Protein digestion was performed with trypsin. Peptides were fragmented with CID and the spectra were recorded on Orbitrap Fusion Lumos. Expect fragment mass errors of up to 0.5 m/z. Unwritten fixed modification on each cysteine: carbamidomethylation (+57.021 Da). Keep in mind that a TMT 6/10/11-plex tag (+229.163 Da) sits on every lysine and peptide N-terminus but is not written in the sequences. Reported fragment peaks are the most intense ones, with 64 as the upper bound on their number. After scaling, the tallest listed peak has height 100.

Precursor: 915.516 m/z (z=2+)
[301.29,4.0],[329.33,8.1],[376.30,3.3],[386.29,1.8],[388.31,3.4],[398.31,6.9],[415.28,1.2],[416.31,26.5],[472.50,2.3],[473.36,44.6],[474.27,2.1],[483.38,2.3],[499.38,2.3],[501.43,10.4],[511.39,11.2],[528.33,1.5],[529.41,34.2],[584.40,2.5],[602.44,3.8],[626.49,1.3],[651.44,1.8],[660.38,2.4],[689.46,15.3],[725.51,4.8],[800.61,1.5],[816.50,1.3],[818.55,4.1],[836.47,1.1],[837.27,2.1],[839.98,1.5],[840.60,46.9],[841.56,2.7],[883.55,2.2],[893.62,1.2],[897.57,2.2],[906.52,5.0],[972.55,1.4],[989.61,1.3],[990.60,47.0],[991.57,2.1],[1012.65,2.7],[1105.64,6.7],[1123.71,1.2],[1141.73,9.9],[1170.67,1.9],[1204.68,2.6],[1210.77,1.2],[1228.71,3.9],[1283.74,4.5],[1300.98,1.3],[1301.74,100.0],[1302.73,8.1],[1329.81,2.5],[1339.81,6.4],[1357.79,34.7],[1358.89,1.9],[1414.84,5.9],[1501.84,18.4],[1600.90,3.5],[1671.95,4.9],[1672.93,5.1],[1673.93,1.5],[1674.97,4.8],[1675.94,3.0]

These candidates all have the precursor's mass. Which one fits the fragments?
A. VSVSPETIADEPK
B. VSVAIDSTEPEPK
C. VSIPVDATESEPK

C

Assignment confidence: 0.99
Ion assignments:
301.29	a1
329.33	b1
376.30	y1
388.31	a2
398.31	b2-H2O
416.31	b2
473.36	y2
474.27	y2 iso1
501.43	a3
511.39	b3-H2O
529.41	b3
584.40	y3-H2O
602.44	y3
626.49	b4
689.46	y4
725.51	b5
818.55	y5
840.60	b6
841.56	b6 iso1
883.55	a7
893.62	b7-H2O
906.52	parent-H2O++
972.55	y7-H2O
990.60	y7
991.57	y7 iso1
1012.65	b8
1105.64	y8
1123.71	b9-H2O
1141.73	b9
1204.68	y9
1228.71	b10
1283.74	y10-H2O
1301.74	y10
1302.73	y10 iso1
1329.81	a11
1339.81	b11-H2O
1357.79	b11
1358.89	b11 iso1
1414.84	y11
1501.84	y12